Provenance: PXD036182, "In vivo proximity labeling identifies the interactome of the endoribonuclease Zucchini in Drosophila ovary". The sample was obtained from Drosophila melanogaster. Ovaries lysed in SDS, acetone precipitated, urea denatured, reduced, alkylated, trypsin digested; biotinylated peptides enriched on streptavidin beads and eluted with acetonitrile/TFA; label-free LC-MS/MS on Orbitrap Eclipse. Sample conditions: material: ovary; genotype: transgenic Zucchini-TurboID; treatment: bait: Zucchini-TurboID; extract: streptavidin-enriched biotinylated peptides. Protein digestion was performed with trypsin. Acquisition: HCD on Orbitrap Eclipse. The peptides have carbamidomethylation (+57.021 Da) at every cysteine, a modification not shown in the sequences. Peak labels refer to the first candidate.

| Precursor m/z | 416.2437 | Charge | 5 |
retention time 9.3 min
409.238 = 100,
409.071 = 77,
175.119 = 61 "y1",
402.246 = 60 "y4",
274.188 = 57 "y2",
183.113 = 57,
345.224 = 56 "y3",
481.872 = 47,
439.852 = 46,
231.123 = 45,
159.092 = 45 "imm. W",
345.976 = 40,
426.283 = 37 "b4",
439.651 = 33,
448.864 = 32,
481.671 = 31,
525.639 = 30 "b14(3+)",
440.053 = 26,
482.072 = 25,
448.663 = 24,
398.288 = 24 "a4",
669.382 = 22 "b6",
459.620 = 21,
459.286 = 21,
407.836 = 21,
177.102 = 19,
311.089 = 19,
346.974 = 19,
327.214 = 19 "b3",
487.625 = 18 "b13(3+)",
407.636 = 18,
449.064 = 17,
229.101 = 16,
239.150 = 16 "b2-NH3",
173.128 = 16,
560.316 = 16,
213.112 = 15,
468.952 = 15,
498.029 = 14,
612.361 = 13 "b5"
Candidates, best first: {"VRAVWGKVTRIHGNTGAVR": "secure, 99%"}
PTMs: none
Elemental formula: C91H153N33O23
Precursor mass error: +0.2 ppm
Intensity explained: 35%
Bond coverage: 10 of 18
Protein match: Large ribosomal subunit protein eL33 (RpL35A, Q9VNB9)
Residues: 114-132
Taxon: Drosophila melanogaster
Order taken from the database: V1-A3, K7-G13